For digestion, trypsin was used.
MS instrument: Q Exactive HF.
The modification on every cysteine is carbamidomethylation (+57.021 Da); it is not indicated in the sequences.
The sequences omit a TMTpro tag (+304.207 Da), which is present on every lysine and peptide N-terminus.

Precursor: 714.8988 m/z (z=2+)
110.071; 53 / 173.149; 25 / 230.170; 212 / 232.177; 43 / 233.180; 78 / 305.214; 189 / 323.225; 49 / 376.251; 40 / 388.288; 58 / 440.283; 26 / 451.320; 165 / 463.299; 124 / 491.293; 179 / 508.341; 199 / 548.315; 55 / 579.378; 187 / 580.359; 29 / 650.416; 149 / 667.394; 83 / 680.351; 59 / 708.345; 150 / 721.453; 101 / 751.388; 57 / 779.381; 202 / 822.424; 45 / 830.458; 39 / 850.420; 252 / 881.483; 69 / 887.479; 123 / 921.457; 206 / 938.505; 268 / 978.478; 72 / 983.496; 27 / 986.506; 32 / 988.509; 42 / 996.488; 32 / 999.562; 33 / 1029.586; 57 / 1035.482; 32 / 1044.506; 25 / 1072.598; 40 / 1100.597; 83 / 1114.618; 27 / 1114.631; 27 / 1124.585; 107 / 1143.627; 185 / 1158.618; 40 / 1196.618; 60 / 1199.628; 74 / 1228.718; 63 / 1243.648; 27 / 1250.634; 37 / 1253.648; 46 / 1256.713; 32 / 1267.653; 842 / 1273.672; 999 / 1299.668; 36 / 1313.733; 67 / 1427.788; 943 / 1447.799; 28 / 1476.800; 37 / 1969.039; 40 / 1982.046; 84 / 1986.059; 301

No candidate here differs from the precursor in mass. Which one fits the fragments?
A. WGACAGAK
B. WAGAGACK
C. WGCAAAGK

Candidate C, WGCAAAGK.

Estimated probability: 0.99
Fragment matches:
whole tag	305.214
y_1	451.320
a_1	463.299
b_1	491.293
y_2	508.341
b_2	548.315
y_3	579.378
y_4	650.416
a_3	680.351
b_3	708.345
y_5	721.453
a_4	751.388
b_4	779.381
a_5	822.424
b_5	850.420
y_6	881.483
b_6	921.457
y_7	938.505
b_7	978.478